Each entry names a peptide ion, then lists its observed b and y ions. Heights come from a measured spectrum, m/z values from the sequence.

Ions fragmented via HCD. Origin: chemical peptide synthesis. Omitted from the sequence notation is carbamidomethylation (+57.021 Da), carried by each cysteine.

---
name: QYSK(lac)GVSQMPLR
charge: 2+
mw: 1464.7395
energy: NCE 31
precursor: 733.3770
masses: [175.119, 288.203, 292.129, 379.161, 385.256, 444.242, 516.296, 544.300, 579.277, 587.816, 636.299, 644.355, 669.348, 731.387, 735.367, 830.455, 887.477, 950.458, 1081.498, 1087.593, 1174.625, 1337.688]
heights: [20, 3, 16, 13, 44, 5, 18, 8, 2, 1, 1, 15, 1, 74, 1, 13, 100, 1, 1, 19, 49, 4]
annotation: ["y1", "y2", "b2", "b3", "y3", "y8 2+", "y4", "y9 2+", "b4", "y10 2+", "b5", "y5", "y11 2+", "y6", "b6", "y7", "y8", "b8", "b9", "y9", "y10", "y11"]

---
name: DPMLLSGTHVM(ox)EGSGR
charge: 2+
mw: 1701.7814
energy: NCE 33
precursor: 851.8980
masses: [175.119, 213.087, 344.127, 376.194, 457.212, 505.237, 570.296, 623.796, 751.340, 794.385, 888.399, 1046.468, 1133.500, 1246.584, 1359.669]
heights: [45, 26, 100, 18, 53, 13, 26, 19, 13, 20, 16, 18, 73, 58, 18]
annotation: ["y1", "b2", "b3", "y4", "b4", "y5", "b5", "y12 2+", "y7", "y15 2+", "y8", "y10", "y11", "y12", "y13"]

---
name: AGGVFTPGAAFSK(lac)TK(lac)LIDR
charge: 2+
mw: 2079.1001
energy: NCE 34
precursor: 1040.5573
masses: [129.066, 175.119, 186.087, 285.156, 290.146, 403.230, 432.224, 516.314, 716.430, 817.478, 1017.594, 1104.626, 1251.694, 1322.731, 1450.790, 1547.843]
heights: [10, 83, 25, 46, 21, 10, 10, 20, 15, 16, 12, 32, 28, 30, 16, 100]
annotation: ["b2", "y1", "b3", "b4", "y2", "y3", "b5", "y4", "y5", "y6", "y7", "y8", "y9", "y10", "y12", "y13"]

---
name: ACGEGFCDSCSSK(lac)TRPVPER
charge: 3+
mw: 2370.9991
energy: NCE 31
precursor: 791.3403
masses: [175.119, 232.075, 289.096, 304.162, 401.214, 418.139, 475.161, 571.320, 597.336, 614.836, 936.869]
heights: [100, 5, 49, 6, 8, 4, 6, 17, 6, 22, 4]
annotation: ["y1", "b2", "b3", "y2", "y3", "b4", "b5", "y9 2+", "y5", "y10 2+", "b16 2+"]

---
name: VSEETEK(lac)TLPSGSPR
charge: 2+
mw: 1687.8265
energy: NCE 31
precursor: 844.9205
masses: [175.119, 187.108, 272.172, 316.150, 416.225, 445.193, 503.257, 545.269, 546.241, 572.304, 600.310, 675.283, 687.349, 713.394, 795.386, 814.442, 875.399, 976.447, 1014.558, 1143.600, 1244.648, 1373.691]
heights: [19, 9, 15, 3, 5, 5, 5, 2, 6, 2, 100, 2, 1, 28, 3, 27, 1, 5, 21, 14, 15, 3]
annotation: ["y1", "b2", "y2", "b3", "y4", "b4", "y5", "b9 2+", "b5", "y10 2+", "y6", "b6", "y12 2+", "y7", "y14 2+", "y8", "b7", "b8", "y9", "y10", "y11", "y12"]